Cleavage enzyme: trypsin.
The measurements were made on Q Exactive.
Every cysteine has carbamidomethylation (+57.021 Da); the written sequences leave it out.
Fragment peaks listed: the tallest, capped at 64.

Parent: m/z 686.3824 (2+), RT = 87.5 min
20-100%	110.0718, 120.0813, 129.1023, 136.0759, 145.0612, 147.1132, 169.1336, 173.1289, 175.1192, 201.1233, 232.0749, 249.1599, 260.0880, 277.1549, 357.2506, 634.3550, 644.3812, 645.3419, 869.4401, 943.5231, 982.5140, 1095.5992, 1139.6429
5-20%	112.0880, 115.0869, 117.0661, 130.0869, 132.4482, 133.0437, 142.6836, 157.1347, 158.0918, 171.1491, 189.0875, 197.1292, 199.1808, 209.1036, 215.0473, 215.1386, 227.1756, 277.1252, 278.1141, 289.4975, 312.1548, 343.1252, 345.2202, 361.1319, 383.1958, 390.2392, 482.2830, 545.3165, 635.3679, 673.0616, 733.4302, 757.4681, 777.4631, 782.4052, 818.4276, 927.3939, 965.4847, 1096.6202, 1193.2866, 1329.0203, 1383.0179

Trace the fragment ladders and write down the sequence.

The neutral mass is 1370.750 Da for the 2+ precursor at m/z 686.3824.

y ions in order from the C-terminus, measured from water plus a proton (19.018):
y1 175.1192: +156.1014 = R
y3 345.2202: +170.1010 = a gap that fits A + V, or G + L/I (order open)
y4 482.2830: +137.0628 = H
y5 645.3419: +163.0589 = Y
y6 782.4052: +137.0633 = H
y7 869.4401: +87.0349 = S
y8 982.5140: +113.0739 = L/I
y9 1095.5992: +113.0852 = L/I
The whole peptide (MH+) lies 276.16 above the last y ion, matching a gap that fits L/I + Y (order open)

b series | from N-terminus | start H+ (1.007):
b2 277.1549: +276.1476 = a gap that fits L/I + Y (order open)
b3 390.2392: +113.0843 = L/I

Partial sequence: <gap 276.1476>LLSHYH<gap 170.1010>R. Mass does not tell L from I, so L stands for either.

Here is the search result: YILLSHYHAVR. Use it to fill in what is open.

The gap of 276.1476 is YI, calculated 276.147.
The gap of 170.1010 is AV, calculated 170.106.
Its calculated mass is 1370.746 Da, and the precursor gives 1370.750.

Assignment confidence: confident
Explained peaks: H immonium (110.0718), R-NH3 immonium (112.0880), Y immonium (136.0759), y1-NH3 (158.0918), int(LS-CO) (173.1289), y1 (175.1192), int(IL-CO) (199.1808), int(LS) (201.1233), int(HA) (209.1036), int(IL) (227.1756), a2 (249.1599), b2 (277.1549), y3 (345.2202), y6-NH3++ (383.1958), b3 (390.2392), y4 (482.2830), y5 (645.3419), y6 (782.4052), y7 (869.4401), y8-NH3 (965.4847), y8 (982.5140), y9 (1095.5992)